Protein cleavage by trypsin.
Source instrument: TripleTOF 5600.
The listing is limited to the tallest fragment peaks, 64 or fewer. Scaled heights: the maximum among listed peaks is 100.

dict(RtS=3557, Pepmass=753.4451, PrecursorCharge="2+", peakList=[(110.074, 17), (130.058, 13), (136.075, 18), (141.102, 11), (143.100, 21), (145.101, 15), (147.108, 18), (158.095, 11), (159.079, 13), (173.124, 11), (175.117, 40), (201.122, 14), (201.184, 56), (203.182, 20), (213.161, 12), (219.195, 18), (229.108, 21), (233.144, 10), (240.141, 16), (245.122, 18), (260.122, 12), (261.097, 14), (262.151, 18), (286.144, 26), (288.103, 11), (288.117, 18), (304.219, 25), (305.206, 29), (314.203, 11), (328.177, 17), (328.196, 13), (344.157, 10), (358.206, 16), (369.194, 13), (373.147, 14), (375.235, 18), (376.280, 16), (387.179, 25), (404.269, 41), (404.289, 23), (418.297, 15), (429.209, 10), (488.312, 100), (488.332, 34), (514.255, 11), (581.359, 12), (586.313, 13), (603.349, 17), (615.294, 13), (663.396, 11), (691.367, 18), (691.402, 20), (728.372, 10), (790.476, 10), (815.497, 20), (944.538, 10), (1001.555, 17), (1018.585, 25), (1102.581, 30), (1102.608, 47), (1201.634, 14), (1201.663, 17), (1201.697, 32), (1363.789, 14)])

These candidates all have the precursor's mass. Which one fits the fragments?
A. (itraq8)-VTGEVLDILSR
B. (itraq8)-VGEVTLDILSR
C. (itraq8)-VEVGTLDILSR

Option A, (itraq8)-VTGEVLDILSR.

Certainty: confident, 99%
Peaks accounted for: {"158.10": "y1-NH3", "175.12": "y1", "245.12": "y2-NH3", "262.15": "y2", "288.12": "internal TGE", "358.21": "y3-NH3", "375.24": "y3", "376.28": "a1", "488.31": "y4", "586.31": "y5-NH3", "603.35": "y5", "663.40": "a4", "691.40": "b4", "790.48": "b5", "815.50": "y7", "944.54": "y8", "1001.56": "y9", "1018.59": "b7", "1102.61": "y10"}